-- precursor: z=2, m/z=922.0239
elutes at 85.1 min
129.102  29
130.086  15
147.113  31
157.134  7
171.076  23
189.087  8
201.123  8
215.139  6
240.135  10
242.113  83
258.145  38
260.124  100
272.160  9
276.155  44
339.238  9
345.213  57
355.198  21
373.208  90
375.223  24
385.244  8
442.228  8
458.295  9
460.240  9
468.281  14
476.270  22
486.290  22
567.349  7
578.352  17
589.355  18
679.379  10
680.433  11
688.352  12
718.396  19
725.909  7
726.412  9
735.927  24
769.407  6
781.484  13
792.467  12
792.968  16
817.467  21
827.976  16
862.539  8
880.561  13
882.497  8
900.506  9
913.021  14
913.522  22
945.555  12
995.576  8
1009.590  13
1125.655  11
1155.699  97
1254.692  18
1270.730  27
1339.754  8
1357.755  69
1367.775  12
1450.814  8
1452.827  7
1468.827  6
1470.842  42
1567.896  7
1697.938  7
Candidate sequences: {"TSAILSDPLKVELTVEK": "99%"}
Molecular formula: C82H143N19O28
Monoisotopic mass: 1842.0350 Da
Share of listed intensity explained: 91%
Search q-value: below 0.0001
Protein match: Ganglioside GM2 activator (GM2A, E1BI28)
Organism: Bos taurus
Measured neutral mass: 1842.033 Da
Order not shown by the fragments: T1-S2, P8-L9
Ion assignments: y1-H2O at 129.102 | y1-NH3 at 130.086 | y1 at 147.113 | b2-H2O at 171.076 | b2 at 189.087 | internal LS at 201.123 | internal LT at 215.139 | b3-H2O at 242.113 | y2-H2O at 258.145 | b3 at 260.124 | internal SAI at 272.160 | y2 at 276.155 | internal PLK at 339.238 | a4 at 345.213 | b4-H2O at 355.198 | b4 at 373.208 | y3 at 375.223 | internal SAIL at 385.244 | a5 at 458.295 | b5-H2O at 468.281 | y4 at 476.270 | b5 at 486.290 | internal PLKVE at 567.349 | y10++ at 578.352 | y5 at 589.355 | y12++ at 679.379 | internal PLKVEL at 680.433 | b7 at 688.352 | y6 at 718.396 | b14-H2O++ at 725.909 | b14-H2O++ isotope at 726.412 | y13++ at 735.927 | y14++ at 792.467 | y14++ isotope at 792.968 | y7 at 817.467 | y15++ at 827.976 | parent-H2O++ at 913.021 | parent-NH3++ at 913.522 | y8 at 945.555 | b11 at 1125.655 | y10 at 1155.699 | b12 at 1254.692 | y11 at 1270.730 | y12-H2O at 1339.754 | y12 at 1357.755 | b13 at 1367.775 | b14-H2O at 1450.814 | y13-H2O at 1452.827 | b14 at 1468.827 | y13 at 1470.842 | b15 at 1567.896

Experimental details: Biological source: Bos taurus. Sample details: strain: German Holstein; material: kidney cortex and medulla; medium: total mixed ration, 15% crude protein. Protease for the digest: trypsin. Instrument of acquisition: Q Exactive HF.